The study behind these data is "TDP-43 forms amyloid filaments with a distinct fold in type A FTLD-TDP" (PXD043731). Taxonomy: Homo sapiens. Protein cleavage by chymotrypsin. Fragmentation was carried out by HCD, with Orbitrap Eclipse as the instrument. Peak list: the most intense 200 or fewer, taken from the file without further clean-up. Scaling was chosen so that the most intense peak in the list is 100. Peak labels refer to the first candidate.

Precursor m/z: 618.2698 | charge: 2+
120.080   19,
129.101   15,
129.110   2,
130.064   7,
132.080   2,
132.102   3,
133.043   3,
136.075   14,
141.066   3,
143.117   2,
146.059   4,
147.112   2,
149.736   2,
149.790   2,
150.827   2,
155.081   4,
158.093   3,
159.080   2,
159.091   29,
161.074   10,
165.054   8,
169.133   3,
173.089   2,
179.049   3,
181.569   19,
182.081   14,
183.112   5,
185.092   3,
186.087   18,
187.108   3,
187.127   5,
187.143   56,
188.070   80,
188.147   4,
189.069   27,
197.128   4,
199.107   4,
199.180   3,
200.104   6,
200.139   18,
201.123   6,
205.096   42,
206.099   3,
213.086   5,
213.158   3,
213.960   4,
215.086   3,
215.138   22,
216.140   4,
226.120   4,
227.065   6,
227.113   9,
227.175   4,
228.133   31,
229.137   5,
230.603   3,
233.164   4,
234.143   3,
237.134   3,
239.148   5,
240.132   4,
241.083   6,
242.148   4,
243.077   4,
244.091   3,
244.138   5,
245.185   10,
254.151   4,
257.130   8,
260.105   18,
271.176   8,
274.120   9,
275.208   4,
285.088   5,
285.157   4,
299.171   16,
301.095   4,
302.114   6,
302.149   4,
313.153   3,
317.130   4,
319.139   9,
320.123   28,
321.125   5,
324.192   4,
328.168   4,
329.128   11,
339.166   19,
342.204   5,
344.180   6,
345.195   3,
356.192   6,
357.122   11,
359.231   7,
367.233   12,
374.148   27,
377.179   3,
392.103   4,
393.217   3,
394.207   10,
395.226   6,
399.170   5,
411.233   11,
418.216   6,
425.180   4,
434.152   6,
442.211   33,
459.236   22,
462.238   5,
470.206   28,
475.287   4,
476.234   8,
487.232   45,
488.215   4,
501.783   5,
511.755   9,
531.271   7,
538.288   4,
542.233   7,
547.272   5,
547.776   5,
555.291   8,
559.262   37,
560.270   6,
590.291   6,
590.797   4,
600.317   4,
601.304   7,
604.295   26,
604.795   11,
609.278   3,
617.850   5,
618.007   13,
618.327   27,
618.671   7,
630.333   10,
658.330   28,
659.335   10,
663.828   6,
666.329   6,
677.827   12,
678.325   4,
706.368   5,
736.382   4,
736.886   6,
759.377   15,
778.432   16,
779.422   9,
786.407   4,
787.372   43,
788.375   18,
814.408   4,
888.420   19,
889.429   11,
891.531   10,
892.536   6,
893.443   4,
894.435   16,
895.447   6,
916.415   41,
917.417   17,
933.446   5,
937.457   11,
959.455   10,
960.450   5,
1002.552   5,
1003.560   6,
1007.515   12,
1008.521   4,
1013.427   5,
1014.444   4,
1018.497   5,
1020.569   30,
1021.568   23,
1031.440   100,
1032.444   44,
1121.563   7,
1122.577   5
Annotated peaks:
* 159.091 = immonium W
* 205.096 = y1
* 206.099 = y1 isotope
* 227.113 = b2-NH3
* 244.138 = b2
* 302.114 = y2-H2O
* 320.123 = y2
* 321.125 = y2 isotope
* 542.233 = b4-NH3
* 559.262 = b4
* 560.270 = b4 isotope
* 630.333 = a5
* 658.330 = b5
* 659.335 = b5 isotope
* 759.377 = a6
* 787.372 = b6
* 788.375 = b6 isotope
* 888.420 = a7
* 889.429 = a7 isotope
* 916.415 = b7
* 917.417 = b7 isotope
* 1013.427 = b8-H2O
* 1031.440 = b8
* 1032.444 = b8 isotope
Interpretation: SRWEVEEDW (confidence 99%)
PTMs: none | Calculated mass: 1234.5255 Da | Error: -0.3 ppm | Matched intensity: 28% | Cleavages seen: 6 of 8 | From protein: Phosphatidylserine lipase ABHD16A (ABHD16A, O95870) | Species: Homo sapiens | Precursor neutral mass: 1234.525 Da | Residues whose order the peaks leave open: S1-R2, W3-E4